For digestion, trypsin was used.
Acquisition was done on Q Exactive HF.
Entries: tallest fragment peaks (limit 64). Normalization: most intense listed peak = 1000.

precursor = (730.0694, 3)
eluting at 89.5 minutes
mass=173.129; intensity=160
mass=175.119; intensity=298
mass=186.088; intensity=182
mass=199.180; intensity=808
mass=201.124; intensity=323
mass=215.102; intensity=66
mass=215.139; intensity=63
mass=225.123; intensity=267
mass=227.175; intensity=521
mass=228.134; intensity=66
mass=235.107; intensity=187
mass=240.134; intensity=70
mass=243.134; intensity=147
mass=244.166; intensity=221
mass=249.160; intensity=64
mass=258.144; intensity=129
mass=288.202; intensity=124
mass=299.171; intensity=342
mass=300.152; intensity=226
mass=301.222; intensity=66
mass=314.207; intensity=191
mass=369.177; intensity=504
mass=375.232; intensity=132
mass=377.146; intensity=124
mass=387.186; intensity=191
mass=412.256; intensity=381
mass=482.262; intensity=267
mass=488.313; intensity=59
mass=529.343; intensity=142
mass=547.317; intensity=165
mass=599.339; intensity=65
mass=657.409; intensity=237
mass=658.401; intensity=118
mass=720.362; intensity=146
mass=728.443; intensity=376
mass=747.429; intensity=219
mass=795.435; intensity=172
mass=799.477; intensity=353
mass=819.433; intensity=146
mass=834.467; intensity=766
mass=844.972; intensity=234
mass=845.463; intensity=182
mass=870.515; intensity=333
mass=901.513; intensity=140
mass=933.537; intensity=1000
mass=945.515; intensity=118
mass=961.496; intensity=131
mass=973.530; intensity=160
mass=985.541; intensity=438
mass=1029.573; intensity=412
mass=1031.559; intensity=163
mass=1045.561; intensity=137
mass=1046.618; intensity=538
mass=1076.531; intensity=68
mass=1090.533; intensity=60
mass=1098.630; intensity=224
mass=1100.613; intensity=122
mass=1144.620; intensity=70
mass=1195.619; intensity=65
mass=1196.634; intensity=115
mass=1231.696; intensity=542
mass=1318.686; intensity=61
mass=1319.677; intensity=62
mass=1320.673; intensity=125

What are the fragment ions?
175.119	y1 +R
288.202	y2 +I
529.343	y4 +QL
657.409	y5 +Q
728.443	y6 +A
799.477	y7 +A
870.515	y8 +A
985.541	y9 +D
1098.630	y10 +L
795.435	y14^2+
844.972	y15^2+ +V
901.513	y16^2+ +L
973.530	y18^2+ +GS
243.134	b2 +(+42.01)-SL
300.152	b3 +G
387.186	b4 +S
599.339	b6 +LV
1318.686	b12
225.123	b2-18
369.177	b4-18
482.262	b5-18
215.139	a2
240.134	int LGS-18
258.144	int LGS
314.207	int LVT

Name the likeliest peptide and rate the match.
{"(+42.01)-SLGSLVTFDKLDAAAQQLIR": "confident"}
Likely interfering peptide: LIGQIVSSITASLR, charge 2, m/z 729.44; its peaks: b2 227.175, y3 375.232, b4 412.256, y5 547.317, y8 834.467, y9 933.537, y10 1046.618, y12 1231.696